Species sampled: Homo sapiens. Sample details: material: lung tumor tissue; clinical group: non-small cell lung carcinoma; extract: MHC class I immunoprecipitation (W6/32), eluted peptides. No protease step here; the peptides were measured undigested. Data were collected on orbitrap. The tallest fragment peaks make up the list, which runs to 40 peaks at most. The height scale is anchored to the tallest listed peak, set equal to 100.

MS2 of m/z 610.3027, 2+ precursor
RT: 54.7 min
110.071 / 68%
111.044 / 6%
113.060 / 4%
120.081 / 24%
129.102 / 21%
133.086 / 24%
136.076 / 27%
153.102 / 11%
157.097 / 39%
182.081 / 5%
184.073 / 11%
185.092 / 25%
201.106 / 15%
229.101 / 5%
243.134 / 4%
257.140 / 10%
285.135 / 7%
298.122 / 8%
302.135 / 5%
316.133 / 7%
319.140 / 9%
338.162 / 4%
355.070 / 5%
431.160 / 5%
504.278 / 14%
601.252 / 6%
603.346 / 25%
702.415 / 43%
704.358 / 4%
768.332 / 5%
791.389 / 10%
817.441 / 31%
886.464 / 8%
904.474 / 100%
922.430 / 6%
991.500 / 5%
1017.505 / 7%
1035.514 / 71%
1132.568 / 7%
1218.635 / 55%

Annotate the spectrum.
y4 at 504.28 | y5 at 603.35 | y6 at 702.42 | y7 at 817.44 | y8 at 904.47 | y9 at 1035.51 | y10 at 1132.57 | b2 at 185.09 | b3 at 316.13 | y2-H2O at 243.13 | y8-H2O at 886.46 | y9-H2O at 1017.51 | b3-H2O at 298.12 | a2 at 157.10 | PM-CO internal at 201.11 | PM internal at 229.10 | SDV internal at 302.14 | PMSD internal at 431.16

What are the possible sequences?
{"SPMSDVVSREL": 0.99}

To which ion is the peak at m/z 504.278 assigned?
The m/z 504.278 peak is y4, meaning the last 4 residues (SREL), charge 1+.

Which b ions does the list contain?
b2 and b3.